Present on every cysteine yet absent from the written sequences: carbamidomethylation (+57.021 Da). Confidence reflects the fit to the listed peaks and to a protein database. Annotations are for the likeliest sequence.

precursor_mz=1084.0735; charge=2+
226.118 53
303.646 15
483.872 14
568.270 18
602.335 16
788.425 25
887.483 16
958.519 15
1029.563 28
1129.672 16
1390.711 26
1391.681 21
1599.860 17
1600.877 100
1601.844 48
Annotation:
602.34  y6
788.43  y8
887.48  y9
958.52  y10
1029.56  y11
1599.86  y17
568.27  b5
Peptide: LNDPQPLSSSVAAVSVGVVDGR
Chance of being right: 0.90
Elemental formula: C92H155N27O33 | Theoretical neutral mass: 2166.1281 Da | Intensity explained: 31% | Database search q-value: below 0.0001 | From protein: Ribonuclease PH (rph, A0A9R0P4U5) | Taxon: Amycolatopsis mediterranei

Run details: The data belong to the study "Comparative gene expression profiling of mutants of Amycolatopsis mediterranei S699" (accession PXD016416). The sample was prepared from Amycolatopsis mediterranei S699. Sample conditions: material: cells. For digestion, trypsin was used. Analysis was carried out on Q Exactive.